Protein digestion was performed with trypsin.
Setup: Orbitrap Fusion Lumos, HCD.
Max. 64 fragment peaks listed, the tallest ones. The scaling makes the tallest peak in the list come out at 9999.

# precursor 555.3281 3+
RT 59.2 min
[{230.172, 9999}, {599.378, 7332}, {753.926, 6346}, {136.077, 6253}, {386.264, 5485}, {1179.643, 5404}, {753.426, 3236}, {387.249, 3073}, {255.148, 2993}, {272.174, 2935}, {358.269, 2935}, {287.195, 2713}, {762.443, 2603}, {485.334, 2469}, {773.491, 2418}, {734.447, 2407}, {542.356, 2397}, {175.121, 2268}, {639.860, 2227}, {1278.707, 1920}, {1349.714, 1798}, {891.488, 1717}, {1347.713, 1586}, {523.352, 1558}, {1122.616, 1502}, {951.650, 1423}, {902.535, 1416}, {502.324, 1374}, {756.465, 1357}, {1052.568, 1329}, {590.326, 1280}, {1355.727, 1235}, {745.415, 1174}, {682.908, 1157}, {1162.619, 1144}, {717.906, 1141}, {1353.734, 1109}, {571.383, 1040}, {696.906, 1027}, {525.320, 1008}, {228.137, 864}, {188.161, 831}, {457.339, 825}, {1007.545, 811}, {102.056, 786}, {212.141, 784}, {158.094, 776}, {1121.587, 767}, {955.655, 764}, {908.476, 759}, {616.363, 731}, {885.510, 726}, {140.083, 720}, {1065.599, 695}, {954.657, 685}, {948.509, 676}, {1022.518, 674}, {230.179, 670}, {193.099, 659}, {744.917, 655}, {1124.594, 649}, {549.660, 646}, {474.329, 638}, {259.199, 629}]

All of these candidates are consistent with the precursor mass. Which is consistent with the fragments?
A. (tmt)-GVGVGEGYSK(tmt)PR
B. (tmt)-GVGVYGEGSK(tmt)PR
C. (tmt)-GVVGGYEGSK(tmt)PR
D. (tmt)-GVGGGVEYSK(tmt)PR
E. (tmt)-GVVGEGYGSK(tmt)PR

Answer: C

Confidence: 0.99
Identified fragments: 230.17 = cleaved tag, 599.38 = b5, 136.08 = imm Y, 386.26 = b2, 1179.64 = y9, 387.25 = y5++, 255.15 = y2-NH3, 272.17 = y2, 358.27 = a2, 287.20 = b1, 762.44 = b6, 485.33 = b3, 773.49 = y5, 734.45 = a6, 542.36 = b4, 175.12 = y1, 639.86 = y10++, 1278.71 = y10, 891.49 = b7, 1122.62 = y8, 902.54 = y6, 502.32 = int GSK(tmt), 756.47 = y5-NH3, 590.33 = y9++, 1162.62 = y9-NH3, 571.38 = a5, 696.91 = b10++, 457.34 = a3, 102.06 = imm E, 158.09 = y1-NH3, 885.51 = y6-NH3, 1065.60 = y7, 948.51 = b8, 259.20 = a1